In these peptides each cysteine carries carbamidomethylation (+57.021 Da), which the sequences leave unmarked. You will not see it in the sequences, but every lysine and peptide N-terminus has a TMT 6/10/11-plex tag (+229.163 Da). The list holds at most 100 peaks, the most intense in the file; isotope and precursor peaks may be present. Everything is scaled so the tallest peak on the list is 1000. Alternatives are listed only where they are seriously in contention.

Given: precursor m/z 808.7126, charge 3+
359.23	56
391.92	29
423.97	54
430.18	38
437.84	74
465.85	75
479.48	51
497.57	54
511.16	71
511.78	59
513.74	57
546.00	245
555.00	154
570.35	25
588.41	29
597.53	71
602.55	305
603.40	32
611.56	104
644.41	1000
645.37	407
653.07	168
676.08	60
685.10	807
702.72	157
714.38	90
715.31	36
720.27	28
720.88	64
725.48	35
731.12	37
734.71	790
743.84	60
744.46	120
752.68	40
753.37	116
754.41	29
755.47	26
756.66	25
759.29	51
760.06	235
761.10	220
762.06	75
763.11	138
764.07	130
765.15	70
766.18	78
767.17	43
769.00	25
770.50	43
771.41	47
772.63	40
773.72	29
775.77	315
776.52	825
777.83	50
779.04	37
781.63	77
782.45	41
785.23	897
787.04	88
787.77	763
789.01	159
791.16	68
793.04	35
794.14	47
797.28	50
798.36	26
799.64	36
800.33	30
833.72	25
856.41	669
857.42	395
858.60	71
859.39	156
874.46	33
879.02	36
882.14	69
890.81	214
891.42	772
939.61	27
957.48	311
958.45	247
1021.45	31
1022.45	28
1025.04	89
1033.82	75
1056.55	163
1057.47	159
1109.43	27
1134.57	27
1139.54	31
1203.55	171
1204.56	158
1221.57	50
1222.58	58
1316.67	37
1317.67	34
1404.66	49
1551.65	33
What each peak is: 359.23 y3, 644.41 y6, 759.29 y7, 856.41 y8, 957.48 y9, 1056.55 y10, 1203.55 y11, 602.55 y11^2+, 1316.67 y12, 775.77 y14^2+, 430.18 b2, 714.38 b4, 874.46 b5, 1021.45 b6, 555.00 b7^2+, 1221.57 b8, 611.56 b8^2+, 685.10 b9^2+, 734.71 b10^2+, 785.23 b11^2+, 890.81 b13^2+, 546.00 b7-18^2+, 702.72 y13^2+ or y18-18^3+, 645.37 y6 13C, 715.31 b4 13C, 857.42 y8 13C, 1204.56 y11 13C, 1317.67 y12 13C
Sequence: AEM(+15.99)HCFSIM(+15.99)VTPDPSTPSR
Confidence: 99%
Also possible: none
Elemental formula: C99[13C]4H163N26[15N]O34S3
Calculated monoisotopic mass: 2423.1122 Da
Share of listed intensity explained: 53%
Backbone bonds with an ion: 12 of 18
From protein: tRNA (34-2'-O)-methyltransferase regulator WDR6 (WDR6, Q9NNW5)
Taxon: Homo sapiens
Observed mass: 2423.116 Da

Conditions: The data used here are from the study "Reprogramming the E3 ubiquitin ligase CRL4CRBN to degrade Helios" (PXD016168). Biological source: Homo sapiens. Enzyme: trypsin. Instrument: Orbitrap Fusion Lumos (fragmentation by CID). Fragment masses are of low resolution, good to about 0.5 m/z.